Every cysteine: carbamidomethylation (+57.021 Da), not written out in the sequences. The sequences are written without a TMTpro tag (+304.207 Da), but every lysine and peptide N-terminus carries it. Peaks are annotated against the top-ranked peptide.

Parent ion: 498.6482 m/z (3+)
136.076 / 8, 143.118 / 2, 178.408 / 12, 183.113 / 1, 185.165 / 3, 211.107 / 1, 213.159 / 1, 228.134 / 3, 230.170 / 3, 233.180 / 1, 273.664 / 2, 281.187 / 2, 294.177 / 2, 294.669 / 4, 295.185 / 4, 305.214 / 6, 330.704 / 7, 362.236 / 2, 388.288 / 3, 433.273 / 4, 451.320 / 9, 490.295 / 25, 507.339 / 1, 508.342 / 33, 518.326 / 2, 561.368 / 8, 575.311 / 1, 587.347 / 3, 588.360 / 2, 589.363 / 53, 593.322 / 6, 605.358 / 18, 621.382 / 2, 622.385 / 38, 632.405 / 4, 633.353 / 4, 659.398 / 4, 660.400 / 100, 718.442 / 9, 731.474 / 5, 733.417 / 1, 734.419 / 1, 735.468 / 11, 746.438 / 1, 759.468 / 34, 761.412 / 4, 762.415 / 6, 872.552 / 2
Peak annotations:
451.320  y1 +K
508.342  y2 +G
622.385  y3 +N
735.468  y4 +L
362.236  b1 +G
433.273  b2 +A
490.295  b3 +G
589.363  b4 +V
660.400  b5 +A
759.468  b6 +V
872.552  b7 +L
605.358  y3-NH3
718.442  y4-NH3
561.368  a4
632.405  a5
731.474  a6
185.165  internal-VL-CO
213.159  internal-VL
228.134  internal-LN
305.214  intact tag
First choice: GAGVAVLNGK
How sure: 99%
Modifications: only the fixed ones | Molecular formula: C54[13C]14H118N14[15N]4O18 | Calculated monoisotopic mass: 1492.9223 Da | Explained intensity: 80% | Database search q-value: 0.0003 | Protein: Influenza virus NS1A-binding protein (IVNS1ABP, Q9Y6Y0) | Residues: 551-560 | Taxon: Homo sapiens | Neutral mass: 1492.923 Da

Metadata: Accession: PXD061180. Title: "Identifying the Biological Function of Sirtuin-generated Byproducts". Derived from Homo sapiens. Conditions of this sample: strain: HCT116; material: cell lysate; extract: soluble fraction after 48-58 °C heat gradient; multiplexed treatments: water control, O-acetyl-ADP-ribose, ADP-ribose, nicotinamide, NAD, AMP (1 mM each). Protein digestion was performed with trypsin. Instrument: Orbitrap Fusion Lumos (fragmentation by HCD).